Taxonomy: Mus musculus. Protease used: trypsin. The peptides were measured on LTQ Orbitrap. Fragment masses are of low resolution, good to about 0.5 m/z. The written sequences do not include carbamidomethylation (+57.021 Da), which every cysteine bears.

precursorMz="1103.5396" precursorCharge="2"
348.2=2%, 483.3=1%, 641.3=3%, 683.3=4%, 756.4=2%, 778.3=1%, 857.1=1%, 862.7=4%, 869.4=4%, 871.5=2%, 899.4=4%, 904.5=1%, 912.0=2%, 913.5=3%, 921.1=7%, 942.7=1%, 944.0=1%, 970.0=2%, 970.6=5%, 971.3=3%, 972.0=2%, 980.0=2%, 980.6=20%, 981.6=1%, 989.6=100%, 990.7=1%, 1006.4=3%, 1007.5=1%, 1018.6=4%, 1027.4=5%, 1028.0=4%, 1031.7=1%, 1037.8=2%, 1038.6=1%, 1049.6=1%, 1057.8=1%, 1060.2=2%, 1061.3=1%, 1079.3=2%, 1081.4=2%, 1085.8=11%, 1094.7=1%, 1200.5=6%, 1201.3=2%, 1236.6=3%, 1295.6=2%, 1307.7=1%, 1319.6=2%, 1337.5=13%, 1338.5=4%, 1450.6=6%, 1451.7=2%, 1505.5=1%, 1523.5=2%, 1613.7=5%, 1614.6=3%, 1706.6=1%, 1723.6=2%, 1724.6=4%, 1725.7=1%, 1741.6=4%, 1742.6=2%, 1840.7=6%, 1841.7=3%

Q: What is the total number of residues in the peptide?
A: 19 residues.

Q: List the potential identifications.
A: MPHVQYIHTEASESLCGLK(+6.02)
Reliability: 0.99

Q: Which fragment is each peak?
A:
  348.2 b3-18
  683.3 y6
  756.4 b6
  869.4 b7
  899.4 y8
  921.1 y16^2+
  980.6 y17-18^2+
  989.6 y17^2+
  1006.4 b8
  1007.5 b8 M+1
  1027.4 b18^2+
  1037.8 y18^2+
  1200.5 y11
  1201.3 y11 M+1
  1236.6 b10
  1319.6 y12-18
  1337.5 y12
  1338.5 y12 M+1
  1450.6 y13
  1451.7 y13 M+1
  1613.7 y14
  1614.6 y14 M+1
  1724.6 y15-17
  1725.7 y15-17 M+1
  1741.6 y15
  1742.6 y15 M+1
  1840.7 y16
  1841.7 y16 M+1

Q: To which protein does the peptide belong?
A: Metalloproteinase inhibitor 3 (Timp3, P39876), residues 76 to 94.